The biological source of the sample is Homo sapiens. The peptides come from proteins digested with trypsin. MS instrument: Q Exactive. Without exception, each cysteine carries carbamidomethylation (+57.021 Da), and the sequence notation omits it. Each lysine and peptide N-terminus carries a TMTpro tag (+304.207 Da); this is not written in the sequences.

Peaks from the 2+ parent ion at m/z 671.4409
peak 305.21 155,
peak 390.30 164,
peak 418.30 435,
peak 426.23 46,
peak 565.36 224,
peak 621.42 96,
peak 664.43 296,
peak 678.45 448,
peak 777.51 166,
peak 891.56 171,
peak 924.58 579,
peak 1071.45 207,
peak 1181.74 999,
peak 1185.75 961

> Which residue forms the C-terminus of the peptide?
Lysine, K.

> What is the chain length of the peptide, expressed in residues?
Its length is 7 residues.

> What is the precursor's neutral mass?
Result 1340.867 Da; calc: (m/z − 1.00728) × 2.

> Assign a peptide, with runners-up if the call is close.
LFVGGLK (90%)

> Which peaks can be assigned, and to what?
cleaved tag	305.21
a1	390.30
b1	418.30
y3	621.42
b3	664.43
y4	678.45
y5	777.51
b6	891.56
y6	924.58

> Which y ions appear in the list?
y3, y4, y5 and y6.

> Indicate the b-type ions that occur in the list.
b1, b3 and b6.

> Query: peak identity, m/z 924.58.
What appears at m/z 924.58 is y6, namely the last 6 residues (FVGGLK), charge 1+.